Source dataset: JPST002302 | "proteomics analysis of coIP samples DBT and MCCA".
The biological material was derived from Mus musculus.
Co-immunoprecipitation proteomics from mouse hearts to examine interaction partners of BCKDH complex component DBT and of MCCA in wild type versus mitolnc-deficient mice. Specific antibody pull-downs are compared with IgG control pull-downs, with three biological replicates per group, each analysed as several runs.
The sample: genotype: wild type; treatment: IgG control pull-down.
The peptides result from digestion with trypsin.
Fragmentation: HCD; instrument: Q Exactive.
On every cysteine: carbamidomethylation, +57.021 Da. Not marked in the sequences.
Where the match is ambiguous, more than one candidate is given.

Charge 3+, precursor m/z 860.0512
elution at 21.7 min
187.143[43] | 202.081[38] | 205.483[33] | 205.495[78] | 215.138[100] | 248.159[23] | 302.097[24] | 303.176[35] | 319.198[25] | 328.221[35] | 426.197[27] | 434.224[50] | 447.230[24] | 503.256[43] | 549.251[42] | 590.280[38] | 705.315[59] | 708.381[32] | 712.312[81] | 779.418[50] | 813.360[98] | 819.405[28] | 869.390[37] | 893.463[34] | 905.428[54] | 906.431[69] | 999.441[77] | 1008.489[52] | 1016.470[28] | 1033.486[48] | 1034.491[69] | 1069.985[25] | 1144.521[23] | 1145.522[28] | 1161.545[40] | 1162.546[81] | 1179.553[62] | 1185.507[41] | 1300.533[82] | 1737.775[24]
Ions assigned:
y2 +TK	248.159
y3 +A	319.198
y4 +D	434.224
y5 +D	549.251
y6 +Y	712.312
y7 +T	813.360
y8 +W	999.441
y10 +GE	1185.507
y11 +D	1300.533
b5	708.381
b6 +A	779.418
b7 +N	893.463
b7++	447.230
b8 +D	1008.489
b10 +NG	1179.553
b10++	590.280
b10-H2O	1161.545
internal DGE	302.097
Top hit: [Acetyl]-VFKQYANDNGVDGEWTYDDATK
ID confidence: 0.80
Other contenders: -